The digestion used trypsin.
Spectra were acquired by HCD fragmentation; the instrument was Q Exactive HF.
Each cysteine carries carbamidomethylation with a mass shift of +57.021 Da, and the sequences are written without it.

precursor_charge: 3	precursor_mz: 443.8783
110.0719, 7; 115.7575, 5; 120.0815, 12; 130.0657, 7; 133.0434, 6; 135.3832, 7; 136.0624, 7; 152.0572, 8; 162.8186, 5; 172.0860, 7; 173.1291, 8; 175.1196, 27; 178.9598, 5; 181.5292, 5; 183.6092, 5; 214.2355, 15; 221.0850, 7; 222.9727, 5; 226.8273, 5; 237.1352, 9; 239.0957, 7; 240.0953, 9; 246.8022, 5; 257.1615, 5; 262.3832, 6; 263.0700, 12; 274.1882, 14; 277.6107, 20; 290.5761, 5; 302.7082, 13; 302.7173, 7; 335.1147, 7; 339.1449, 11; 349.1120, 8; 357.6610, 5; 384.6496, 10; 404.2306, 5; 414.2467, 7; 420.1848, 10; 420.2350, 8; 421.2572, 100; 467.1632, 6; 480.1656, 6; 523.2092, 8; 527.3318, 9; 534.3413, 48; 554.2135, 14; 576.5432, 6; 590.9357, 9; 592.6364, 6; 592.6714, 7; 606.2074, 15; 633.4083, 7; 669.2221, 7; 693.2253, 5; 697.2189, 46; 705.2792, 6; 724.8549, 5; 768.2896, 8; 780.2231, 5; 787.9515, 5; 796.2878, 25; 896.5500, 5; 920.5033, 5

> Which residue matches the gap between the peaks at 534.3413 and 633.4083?
Spacing 99.0670 -> valine (V), residue mass 99.0684.

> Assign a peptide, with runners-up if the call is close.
{"VHY(+79.97)GCVIFVR": "firm"}

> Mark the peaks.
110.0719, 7 imm. H; 115.7575, 5 none; 120.0815, 12 imm. F; 130.0657, 7 none; 133.0434, 6 imm. C(cam); 135.3832, 7 none; 136.0624, 7 none; 152.0572, 8 none; 162.8186, 5 none; 172.0860, 7 none; 173.1291, 8 none; 175.1196, 27 y1; 178.9598, 5 none; 181.5292, 5 none; 183.6092, 5 none; 214.2355, 15 none; 221.0850, 7 none; 222.9727, 5 none; 226.8273, 5 none; 237.1352, 9 b2; 239.0957, 7 none; 240.0953, 9 none; 246.8022, 5 none; 257.1615, 5 y2-NH3; 262.3832, 6 none; 263.0700, 12 none; 274.1882, 14 y2; 277.6107, 20 none; 290.5761, 5 none; 302.7082, 13 none; 302.7173, 7 none; 335.1147, 7 none; 339.1449, 11 none; 349.1120, 8 b5^2; 357.6610, 5 none; 384.6496, 10 none; 404.2306, 5 y3-NH3; 414.2467, 7 none; 420.1848, 10 none; 420.2350, 8 none; 421.2572, 100 y3; 467.1632, 6 none; 480.1656, 6 b3; 523.2092, 8 none; 527.3318, 9 none; 534.3413, 48 y4; 554.2135, 14 none; 576.5432, 6 none; 590.9357, 9 none; 592.6364, 6 none; 592.6714, 7 none; 606.2074, 15 none; 633.4083, 7 y5; 669.2221, 7 a5; 693.2253, 5 none; 697.2189, 46 b5; 705.2792, 6 none; 724.8549, 5 none; 768.2896, 8 a6; 780.2231, 5 none; 787.9515, 5 none; 796.2878, 25 b6; 896.5500, 5 none; 920.5033, 5 none

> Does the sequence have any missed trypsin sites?
No.

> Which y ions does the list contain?
y1, y2, y3, y4 and y5.

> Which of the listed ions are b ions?
b2, b3, b5 and b6.

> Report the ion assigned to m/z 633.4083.
The peak at m/z 633.4083 belongs to y5, i.e. the last 5 residues (VIFVR), charge 1+.